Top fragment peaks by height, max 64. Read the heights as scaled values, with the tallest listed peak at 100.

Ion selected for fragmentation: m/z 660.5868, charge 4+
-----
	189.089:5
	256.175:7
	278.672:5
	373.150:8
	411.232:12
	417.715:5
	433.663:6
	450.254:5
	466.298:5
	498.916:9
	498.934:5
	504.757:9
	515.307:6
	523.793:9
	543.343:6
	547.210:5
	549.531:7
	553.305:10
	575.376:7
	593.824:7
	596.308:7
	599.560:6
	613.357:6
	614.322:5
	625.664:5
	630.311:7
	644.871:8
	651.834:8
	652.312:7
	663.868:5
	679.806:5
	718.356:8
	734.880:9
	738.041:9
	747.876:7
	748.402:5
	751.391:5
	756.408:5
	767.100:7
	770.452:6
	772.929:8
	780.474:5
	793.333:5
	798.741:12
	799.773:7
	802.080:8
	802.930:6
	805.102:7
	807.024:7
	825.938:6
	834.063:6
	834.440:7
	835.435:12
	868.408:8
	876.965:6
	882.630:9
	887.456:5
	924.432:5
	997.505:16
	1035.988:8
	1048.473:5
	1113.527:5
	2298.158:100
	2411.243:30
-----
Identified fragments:
* 553.305 = y4
* 417.715 = y7^2 +GSH
* 747.876 = y13^2
* 498.916 = y13^3
* 2298.158 = y20
* 2411.243 = y21 +I
* 411.232 = b4-H2O
Sequences that fit:
1. EVISNVRPYSPATIDYGSHSKYR [60%]
2. anything else [40%]

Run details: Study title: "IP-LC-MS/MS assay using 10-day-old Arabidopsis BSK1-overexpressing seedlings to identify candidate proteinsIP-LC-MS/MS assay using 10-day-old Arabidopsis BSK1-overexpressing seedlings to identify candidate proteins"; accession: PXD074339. Sample origin: Arabidopsis thaliana. The sample: material: seedlings; time: 10 days; extract: anti-GFP immunoprecipitation. Protease used: trypsin. The instrument in this experiment was timsTOF Pro; ions were fragmented by CID.